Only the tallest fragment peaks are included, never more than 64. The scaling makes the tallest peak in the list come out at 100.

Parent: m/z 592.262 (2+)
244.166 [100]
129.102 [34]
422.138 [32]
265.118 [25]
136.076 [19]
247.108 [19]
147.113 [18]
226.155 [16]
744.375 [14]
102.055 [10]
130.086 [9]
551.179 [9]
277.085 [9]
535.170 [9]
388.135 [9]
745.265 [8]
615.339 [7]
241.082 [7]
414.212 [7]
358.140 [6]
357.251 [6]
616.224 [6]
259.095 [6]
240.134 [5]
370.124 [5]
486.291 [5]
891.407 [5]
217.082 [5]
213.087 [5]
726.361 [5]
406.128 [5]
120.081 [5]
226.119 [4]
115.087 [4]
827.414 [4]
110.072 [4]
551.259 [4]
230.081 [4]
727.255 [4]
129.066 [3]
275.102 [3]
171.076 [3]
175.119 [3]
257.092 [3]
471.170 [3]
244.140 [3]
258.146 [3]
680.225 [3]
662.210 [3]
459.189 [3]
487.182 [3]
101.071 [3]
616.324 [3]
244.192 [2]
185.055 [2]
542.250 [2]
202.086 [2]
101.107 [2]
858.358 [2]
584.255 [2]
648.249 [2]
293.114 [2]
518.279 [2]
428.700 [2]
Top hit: EYM[Oxidation]EEEIPK
Match probability: 99%
Other candidates: -
Bond coverage: 7 of 8
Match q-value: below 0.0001
Source protein: Transformation/transcription domain-associated protein (TRRAP, Q9Y4A5)
Protein positions: 1734-1742
Taxon: Homo sapiens
Measured neutral mass: 1182.509 Da
Order not shown by the fragments: E1-Y2
Fragment ions: {"101.11": "Imm-K", "102.06": "a1", "129.10": "y1-H2O", "130.09": "y1-NH3", "136.08": "Imm-Y", "147.11": "y1", "226.16": "y2-H2O", "244.17": "y2", "265.12": "a2", "275.10": "b2-H2O", "277.09": "int M[Oxidation]E", "293.11": "b2", "357.25": "y3", "370.12": "int EEE-H2O", "388.14": "int EEE", "406.13": "int M[Oxidation]EE", "422.14": "b3-H2O", "486.29": "y4", "535.17": "int M[Oxidation]EEE", "551.18": "b4-H2O", "615.34": "y5", "680.23": "b5-H2O", "726.36": "y6-H2O", "744.38": "y6", "827.41": "y7-CH4SO", "891.41": "y7"}

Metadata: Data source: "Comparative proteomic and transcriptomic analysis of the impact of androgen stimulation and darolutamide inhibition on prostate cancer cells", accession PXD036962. Species of origin: Homo sapiens. Recorded for this sample: strain: VCaP; material: prostate cancer cell line. Protein digestion was performed with trypsin. Fragment spectra were generated by HCD and measured on Q Exactive Plus.